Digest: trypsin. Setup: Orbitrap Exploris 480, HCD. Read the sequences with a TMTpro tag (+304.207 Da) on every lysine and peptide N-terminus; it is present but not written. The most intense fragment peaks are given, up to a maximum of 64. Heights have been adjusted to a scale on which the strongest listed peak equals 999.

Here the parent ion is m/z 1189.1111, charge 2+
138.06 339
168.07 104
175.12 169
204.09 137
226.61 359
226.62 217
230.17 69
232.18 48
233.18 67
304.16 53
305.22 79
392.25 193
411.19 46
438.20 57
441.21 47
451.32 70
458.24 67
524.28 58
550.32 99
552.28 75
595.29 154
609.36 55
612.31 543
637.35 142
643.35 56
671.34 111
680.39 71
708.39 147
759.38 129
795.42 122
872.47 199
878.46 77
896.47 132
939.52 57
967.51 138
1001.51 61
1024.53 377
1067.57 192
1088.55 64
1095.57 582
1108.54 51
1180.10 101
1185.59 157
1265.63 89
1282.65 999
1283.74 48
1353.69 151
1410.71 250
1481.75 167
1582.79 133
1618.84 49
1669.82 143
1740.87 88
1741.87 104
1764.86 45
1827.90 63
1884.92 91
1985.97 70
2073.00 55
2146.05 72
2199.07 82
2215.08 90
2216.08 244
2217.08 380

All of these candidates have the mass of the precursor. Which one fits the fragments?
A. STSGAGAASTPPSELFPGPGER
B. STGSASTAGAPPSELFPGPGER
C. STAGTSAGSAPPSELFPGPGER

B fits best. Ion matches (b and y): 19 for A, 29 for B and 17 for C.

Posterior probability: 0.99
Matched peaks: 1282.65 [y12]; 1095.57 [b10]; 612.31 [y6]; 1024.53 [b9]; 1410.71 [y14]; 872.47 [y8]; 392.25 [b1]; 1067.57 [a10]; 175.12 [y1]; 1481.75 [y15]; 1185.59 [y11]; 595.29 [y6-NH3]; 1353.69 [y13]; 708.39 [b5]; 1669.82 [y17]; 637.35 [b4]; 967.51 [b8]; 1582.79 [y16]; 896.47 [b7]; 759.38 [y7]; 795.42 [b6]; 671.34 [internal PPSELF]; 1741.87 [y18 M+1]; 1180.10 [prec-H2O^2+]; 550.32 [b3]; 1884.92 [y20]; 1265.63 [y12-NH3]; 1740.87 [y18]; 305.22 [whole tag]; 878.46 [b7-H2O]; 680.39 [a5]; 1985.97 [y21]; 458.24 [y4]; 1088.55 [y10]; 1827.90 [y19]; 1001.51 [y9]; 524.28 [internal PPSEL]; 939.52 [a8]; 438.20 [internal PGPGE]; 609.36 [a4]; 304.16 [y2]; 1618.84 [b15]; 441.21 [y4-NH3]; 411.19 [internal PPSE]